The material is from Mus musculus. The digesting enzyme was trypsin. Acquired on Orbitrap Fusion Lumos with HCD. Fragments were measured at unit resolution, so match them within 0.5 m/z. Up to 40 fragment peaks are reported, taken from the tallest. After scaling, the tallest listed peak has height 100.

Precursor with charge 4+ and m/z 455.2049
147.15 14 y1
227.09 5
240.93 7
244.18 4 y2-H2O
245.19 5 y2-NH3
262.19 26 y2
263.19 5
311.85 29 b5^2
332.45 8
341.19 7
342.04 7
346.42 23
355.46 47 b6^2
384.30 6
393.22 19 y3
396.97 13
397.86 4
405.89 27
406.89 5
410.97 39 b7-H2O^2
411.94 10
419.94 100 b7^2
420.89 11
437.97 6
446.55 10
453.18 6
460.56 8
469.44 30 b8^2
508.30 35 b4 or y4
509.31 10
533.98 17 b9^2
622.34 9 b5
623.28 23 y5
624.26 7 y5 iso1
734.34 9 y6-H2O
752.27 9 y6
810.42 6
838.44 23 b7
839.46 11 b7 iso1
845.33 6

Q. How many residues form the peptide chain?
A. Residues: 15.

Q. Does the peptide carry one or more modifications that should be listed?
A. Modifications to report: none.

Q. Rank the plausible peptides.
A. IRTHNSEVEEDDMDK
Confidence: firm, 99%

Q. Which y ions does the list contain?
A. y1, y2, y3, y5 and y6.

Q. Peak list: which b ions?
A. b5, b6, b7, b8 and b9.

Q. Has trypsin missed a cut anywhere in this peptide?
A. 1 missed: after R2.

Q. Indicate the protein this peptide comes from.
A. Protein jagged-1 (Jag1, Q9QXX0), residues 1149 to 1163.